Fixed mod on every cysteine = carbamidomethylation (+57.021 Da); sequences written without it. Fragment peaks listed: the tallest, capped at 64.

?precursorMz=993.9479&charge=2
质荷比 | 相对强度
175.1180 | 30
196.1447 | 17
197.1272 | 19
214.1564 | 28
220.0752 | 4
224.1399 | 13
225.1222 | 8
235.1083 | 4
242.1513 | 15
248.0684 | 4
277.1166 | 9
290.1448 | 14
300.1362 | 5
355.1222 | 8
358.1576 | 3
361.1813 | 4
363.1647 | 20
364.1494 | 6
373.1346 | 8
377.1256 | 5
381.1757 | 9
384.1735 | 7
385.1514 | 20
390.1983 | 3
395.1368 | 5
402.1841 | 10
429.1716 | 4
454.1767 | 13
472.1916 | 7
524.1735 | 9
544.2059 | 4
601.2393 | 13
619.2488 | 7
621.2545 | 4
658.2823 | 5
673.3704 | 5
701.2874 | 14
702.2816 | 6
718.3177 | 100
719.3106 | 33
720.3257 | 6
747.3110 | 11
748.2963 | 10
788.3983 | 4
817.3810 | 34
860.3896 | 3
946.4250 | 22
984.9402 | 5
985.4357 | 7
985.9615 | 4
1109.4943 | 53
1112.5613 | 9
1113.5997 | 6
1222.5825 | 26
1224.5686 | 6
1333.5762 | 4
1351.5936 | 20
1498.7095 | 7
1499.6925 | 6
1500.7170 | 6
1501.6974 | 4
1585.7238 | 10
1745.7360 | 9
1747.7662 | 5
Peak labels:
ion	m/z
y1 +R	175.1180
y2 +D	290.1448
y4 +W[+15.9949]E	621.2545
y5 +P	718.3177
y6 +V	817.3810
y7 +E	946.4250
y8 +Y	1109.4943
y9 +I	1222.5825
y10 +E	1351.5936
y11 +F	1498.7095
y12 +S	1585.7238
y13 +C	1745.7360
b2 +QL	242.1513
b3 +C	402.1841
y5-NH3	701.2874
b2-H2O	224.1399
b2-NH3	225.1222
b3-H2O	384.1735
b3-NH3	385.1514
b4-NH3	472.1916
b5-NH3	619.2488
b6-H2O	747.3110
b6-NH3	748.2963
b7-H2O	860.3896
a2	214.1564
precursor-H2O++	984.9402
precursor-NH3++	985.4357
int(VP)	197.1272
int(CS-CO)	220.0752
int(SF)	235.1083
int(CS)	248.0684
int(FE)	277.1166
int(PW[+15.9949])	300.1362
int(SFE)	364.1494
int(CSF-H2O)	377.1256
int(CSF)	395.1368
int(PW[+15.9949]ED)	544.2059
Ranked matches:
1) QLCSFEIYEVPW[+15.9949]EDR (confidence 0.70)
2) something else (confidence 0.30)

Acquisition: The sample derives from Homo sapiens. Recorded for this sample: material: seminal plasma; clinical group: healthy normozoospermic fertile. Digestion of the proteins employed trypsin. These spectra were measured on Q Exactive HF.